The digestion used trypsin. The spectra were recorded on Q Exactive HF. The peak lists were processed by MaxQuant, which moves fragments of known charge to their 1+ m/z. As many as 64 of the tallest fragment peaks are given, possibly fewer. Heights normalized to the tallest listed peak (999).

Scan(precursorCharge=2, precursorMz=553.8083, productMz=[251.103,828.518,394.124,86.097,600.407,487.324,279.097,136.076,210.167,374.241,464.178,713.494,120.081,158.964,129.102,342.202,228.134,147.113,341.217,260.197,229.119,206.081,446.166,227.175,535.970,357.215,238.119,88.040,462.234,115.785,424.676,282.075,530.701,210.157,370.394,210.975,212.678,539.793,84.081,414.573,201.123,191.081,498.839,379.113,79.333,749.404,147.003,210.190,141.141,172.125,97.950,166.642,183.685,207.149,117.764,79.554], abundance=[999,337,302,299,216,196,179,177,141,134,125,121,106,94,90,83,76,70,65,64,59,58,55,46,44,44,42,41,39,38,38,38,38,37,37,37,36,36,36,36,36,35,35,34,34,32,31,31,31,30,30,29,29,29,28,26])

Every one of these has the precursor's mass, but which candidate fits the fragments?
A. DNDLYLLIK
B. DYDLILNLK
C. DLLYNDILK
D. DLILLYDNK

B. Number of matched b and y ions: 2 for A, 9 for B, 4 for C and 3 for D.

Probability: 99%
Fragment ions: {"251.103": "a2", "828.518": "y7", "394.124": "b3", "86.097": "imm. L/I", "600.407": "y5", "487.324": "y4", "279.097": "b2", "136.076": "imm. Y", "374.241": "y3", "713.494": "y6", "129.102": "y1-H2O", "342.202": "internal DLI", "228.134": "internal LN", "147.113": "y1", "341.217": "internal ILN", "260.197": "y2", "229.119": "internal DL", "227.175": "internal LI", "357.215": "y3-NH3", "88.040": "a1", "84.081": "imm. K-NH3", "201.123": "internal DL-CO"}